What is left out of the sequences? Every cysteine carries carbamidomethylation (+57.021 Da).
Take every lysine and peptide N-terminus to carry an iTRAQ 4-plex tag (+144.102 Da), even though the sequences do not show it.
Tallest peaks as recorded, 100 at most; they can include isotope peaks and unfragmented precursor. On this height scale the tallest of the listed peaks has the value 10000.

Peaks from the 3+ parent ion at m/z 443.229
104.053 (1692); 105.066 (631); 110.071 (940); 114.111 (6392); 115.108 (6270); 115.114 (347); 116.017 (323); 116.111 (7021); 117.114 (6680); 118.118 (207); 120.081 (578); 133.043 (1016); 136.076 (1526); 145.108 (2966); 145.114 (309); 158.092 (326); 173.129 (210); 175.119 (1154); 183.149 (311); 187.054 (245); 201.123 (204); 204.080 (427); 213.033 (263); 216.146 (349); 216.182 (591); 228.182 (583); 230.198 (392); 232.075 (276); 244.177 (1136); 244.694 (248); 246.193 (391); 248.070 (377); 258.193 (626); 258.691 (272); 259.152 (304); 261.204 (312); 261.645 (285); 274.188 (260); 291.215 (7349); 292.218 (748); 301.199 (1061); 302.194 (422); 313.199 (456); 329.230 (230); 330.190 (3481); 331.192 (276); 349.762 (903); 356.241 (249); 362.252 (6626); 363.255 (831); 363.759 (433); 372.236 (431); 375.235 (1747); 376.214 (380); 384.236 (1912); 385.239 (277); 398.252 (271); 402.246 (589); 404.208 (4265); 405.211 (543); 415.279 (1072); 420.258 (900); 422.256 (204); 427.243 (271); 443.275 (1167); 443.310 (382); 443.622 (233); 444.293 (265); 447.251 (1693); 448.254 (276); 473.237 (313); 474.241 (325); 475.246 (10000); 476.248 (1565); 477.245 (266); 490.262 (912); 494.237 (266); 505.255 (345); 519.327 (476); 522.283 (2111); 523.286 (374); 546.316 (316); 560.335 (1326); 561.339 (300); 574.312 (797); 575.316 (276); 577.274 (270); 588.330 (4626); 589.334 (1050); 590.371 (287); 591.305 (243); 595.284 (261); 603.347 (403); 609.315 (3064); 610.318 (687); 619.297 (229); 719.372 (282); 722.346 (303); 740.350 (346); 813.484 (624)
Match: VCALMSCAK, probability 0.99
Modifications: only the fixed ones
Matched intensity: 72%
Bonds covered: 8 of 8
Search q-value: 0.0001
Protein match: Aldo-keto reductase family 1 member B1 (Akr1b1, P45376)
Residues: 298-306
Protein's organism: Mus musculus
Precursor neutral mass: 1326.665 Da
Order not fixed by the main ion series: none
Labelled peaks: 291.215 y(1), 362.252 y(2), 522.283 y(3), 261.645 y(3)^2+, 609.315 y(4), 740.350 y(5), 244.177 b(1), 404.208 b(2), 475.246 b(3), 588.330 b(4), 719.372 b(5), 274.188 y(1)-NH3, 505.255 y(3)-NH3, 591.305 y(4)-H2O, 722.346 y(5)-H2O, 216.182 a(1), 376.214 a(2), 447.251 a(3), 560.335 a(4), 204.080 internal-CA-CO, 232.075 internal-CA, 248.070 internal-SC, 104.053 immonium M, 133.043 immonium C(cam), 145.108 whole tag, 114.111 reporter ion, 115.108 reporter ion, 115.114 reporter ion, 116.111 reporter ion, 117.114 reporter ion, 118.118 reporter ion isotope, 292.218 y(1) isotope, 363.255 y(2) isotope, 405.211 b(2) isotope, 448.254 a(3) isotope, 476.248 b(3) isotope, 523.286 y(3) isotope, 561.339 a(4) isotope, 589.334 b(4) isotope, 610.318 y(4) isotope

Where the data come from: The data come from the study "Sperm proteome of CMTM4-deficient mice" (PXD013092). Sample origin: Mus musculus. Recorded for this sample: material: sperm; itraq mix: Cmtm4 knockout and wild type. Proteolysis was carried out with trypsin. Analysis was carried out on Q Exactive.